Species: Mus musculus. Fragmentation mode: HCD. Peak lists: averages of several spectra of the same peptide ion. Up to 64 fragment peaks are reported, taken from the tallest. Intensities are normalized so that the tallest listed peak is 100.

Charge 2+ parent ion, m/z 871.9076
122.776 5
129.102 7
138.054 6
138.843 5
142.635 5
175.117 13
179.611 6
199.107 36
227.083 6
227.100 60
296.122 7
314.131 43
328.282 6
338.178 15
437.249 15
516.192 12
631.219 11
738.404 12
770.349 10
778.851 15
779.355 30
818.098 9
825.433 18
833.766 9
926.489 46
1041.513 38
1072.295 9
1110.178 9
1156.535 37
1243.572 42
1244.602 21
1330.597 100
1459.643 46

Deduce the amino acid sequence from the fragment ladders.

Since the precursor at m/z 871.9076 has charge 2+, its neutral mass is 1741.801 Da.

y series, reading in from the C-terminus, initial value water plus a proton (19.018):
y1 175.117: +156.099 = R
y2 338.178: +163.061 = Y
y3 437.249: +99.071 = V
y 738.404: +301.155 = an open gap
y 825.433: +87.029 = S
y 926.489: +101.056 = T
y 1041.513: +115.024 = D
y 1156.535: +115.022 = D
y 1243.572: +87.037 = S
y 1330.597: +87.025 = S
y 1459.643: +129.046 = E
From the final y ion to the full peptide (MH+): 283.16 = an open gap

These steps get as far as (283.16 Da)ESSDDTS(301.155 Da)VYR, leaving the gaps open.

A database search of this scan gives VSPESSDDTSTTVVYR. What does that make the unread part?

283.16 = VSP (calculated 283.153)
301.155 = TTV (calculated 301.164)
The peptide's calculated mass is 1741.801 Da.

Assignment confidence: 99%
Fragment annotation: y(1) at 175.12, internal PE-CO at 199.11, internal PE at 227.10, internal SPE-H2O at 296.12, internal SPE at 314.13, y(2) at 338.18, y(3) at 437.25, internal PESSD at 516.19, internal PESSDD at 631.22, y(6) at 738.40, y(14)-NH3^2 at 770.35, y(14)^2 at 778.85, y(7) at 825.43, y(8) at 926.49, y(9) at 1041.51, y(10) at 1156.54, y(11) at 1243.57, y(12) at 1330.60, y(13) at 1459.64